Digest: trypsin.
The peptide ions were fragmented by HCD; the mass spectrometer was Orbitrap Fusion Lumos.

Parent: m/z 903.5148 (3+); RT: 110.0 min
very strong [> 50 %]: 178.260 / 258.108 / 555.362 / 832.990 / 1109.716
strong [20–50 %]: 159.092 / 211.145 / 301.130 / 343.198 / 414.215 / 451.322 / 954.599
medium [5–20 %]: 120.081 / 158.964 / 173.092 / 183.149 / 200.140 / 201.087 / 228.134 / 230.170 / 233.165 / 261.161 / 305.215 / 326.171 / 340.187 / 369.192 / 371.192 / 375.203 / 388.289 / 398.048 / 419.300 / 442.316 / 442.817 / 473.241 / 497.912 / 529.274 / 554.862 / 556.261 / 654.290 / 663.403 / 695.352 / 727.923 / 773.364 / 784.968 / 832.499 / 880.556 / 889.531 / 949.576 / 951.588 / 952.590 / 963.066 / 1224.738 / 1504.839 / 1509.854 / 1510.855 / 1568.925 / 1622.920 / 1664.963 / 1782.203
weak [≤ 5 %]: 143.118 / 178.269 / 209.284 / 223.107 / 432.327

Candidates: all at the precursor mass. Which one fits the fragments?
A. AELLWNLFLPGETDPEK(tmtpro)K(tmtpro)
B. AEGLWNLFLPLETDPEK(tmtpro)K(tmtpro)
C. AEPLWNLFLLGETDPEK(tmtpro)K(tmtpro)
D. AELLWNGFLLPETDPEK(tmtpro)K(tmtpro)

B
Match counts for b and y ions: 8 for A, 14 for B, 8 for C and 12 for D.

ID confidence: very high
Peak assignments: 555.362 y4^2; 832.990 y9^2; 1109.716 y4; 258.108 b3; 451.322 y1; 159.092 W immonium; 301.130 internal WN; 414.215 internal LWN; 211.145 internal LP; 343.198 a4; 375.203 internal NLF; 201.087 b2; 556.261 internal PLETD; 120.081 F immonium; 371.192 b4; 183.149 internal LP-CO; 663.403 y6^2; 727.923 y7^2; 889.531 y10^2; 654.290 b6-NH3; 1664.963 y9; 261.161 internal LF; 305.215 tag ion; 173.092 a2; 228.134 internal NL; 233.165 internal LF-CO; 963.066 y11^2; 340.187 internal PLE; 200.140 internal NL-CO; 1224.738 y5; 442.817 y2^2 isotope; 442.316 y2^2